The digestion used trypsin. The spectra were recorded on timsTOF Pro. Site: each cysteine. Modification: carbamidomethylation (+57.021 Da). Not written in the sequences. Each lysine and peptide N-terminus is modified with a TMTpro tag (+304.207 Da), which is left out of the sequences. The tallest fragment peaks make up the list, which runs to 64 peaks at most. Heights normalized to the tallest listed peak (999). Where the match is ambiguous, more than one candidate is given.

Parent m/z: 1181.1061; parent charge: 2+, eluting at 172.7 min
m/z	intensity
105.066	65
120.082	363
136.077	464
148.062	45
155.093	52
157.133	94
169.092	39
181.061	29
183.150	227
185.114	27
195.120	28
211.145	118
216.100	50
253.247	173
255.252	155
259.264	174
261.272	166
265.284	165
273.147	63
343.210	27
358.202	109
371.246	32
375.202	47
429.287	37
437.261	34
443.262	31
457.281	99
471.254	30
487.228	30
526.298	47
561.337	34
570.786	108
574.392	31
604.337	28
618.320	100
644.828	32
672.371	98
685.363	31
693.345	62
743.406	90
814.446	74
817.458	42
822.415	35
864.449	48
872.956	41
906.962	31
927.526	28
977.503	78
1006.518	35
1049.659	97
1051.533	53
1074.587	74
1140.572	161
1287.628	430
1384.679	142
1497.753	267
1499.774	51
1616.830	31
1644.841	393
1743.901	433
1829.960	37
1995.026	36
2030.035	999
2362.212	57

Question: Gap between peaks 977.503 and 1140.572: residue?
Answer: A residue mass of 163.063, that of tyrosine (Y), matches the observed gap of 163.069.

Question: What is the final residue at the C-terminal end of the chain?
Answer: Glutamate, symbol E.

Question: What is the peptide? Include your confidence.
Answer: LGVENCYFPIFVSQAALE
Probability correct: 0.99
Other possibilities: none

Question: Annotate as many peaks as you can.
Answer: {"y1+": 148.06, "y6+": 618.32, "y8+": 864.45, "y10+": 1074.59, "b3+": 574.39, "b5+": 817.46, "b6+": 977.50, "b7+": 1140.57, "b8+": 1287.63, "b9+": 1384.68, "b10+": 1497.75, "b11+": 1644.84, "b12+": 1743.90, "b15+": 2030.04, "int(PI-CO)": 183.15, "int(PI)": 211.15, "int(PIFV)": 457.28, "int(PIFVSQ)": 672.37, "Imm-F": 120.08, "Imm-Y": 136.08}

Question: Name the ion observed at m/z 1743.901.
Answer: m/z 1743.901 is identified as b12+, representing the first 12 residues (LGVENCYFPIFV), charge 1+.